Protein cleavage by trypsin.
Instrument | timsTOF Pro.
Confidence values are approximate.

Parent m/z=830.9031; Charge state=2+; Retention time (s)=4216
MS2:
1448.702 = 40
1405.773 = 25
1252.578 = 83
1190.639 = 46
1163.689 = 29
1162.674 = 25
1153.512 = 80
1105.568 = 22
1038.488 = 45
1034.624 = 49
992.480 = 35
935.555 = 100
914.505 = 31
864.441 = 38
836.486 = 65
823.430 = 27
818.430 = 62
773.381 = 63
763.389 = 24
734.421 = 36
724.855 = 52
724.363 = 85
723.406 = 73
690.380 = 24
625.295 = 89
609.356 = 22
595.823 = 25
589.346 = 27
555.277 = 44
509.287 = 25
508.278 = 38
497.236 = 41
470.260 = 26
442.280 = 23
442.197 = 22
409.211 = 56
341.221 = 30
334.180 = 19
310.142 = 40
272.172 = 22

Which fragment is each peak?
y2 +PR 272.172, y4 +GL 442.280, y5 +F 589.346, y6 +C[Propionamide] 763.389, y7 +T 864.441, y8 +C[Propionamide] 1038.488, y9 +D 1153.512, y10 +V 1252.578, y12 +PV 1448.702, y12^2 724.855, y13^2 +P 773.381, b3 +DPP 310.142, b4 +V 409.211, b5 +V 508.278

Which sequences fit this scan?
DPPVVDC[Propionamide]TC[Propionamide]FGLPR
Match confidence: 99%
Further peaks fit a co-eluting peptide: SPQELLC[Propionamide]GASLISDR/2 at m/z 830.43, with b4 442.197, b5 555.277, y6 690.380, y9 992.480, y10 1105.568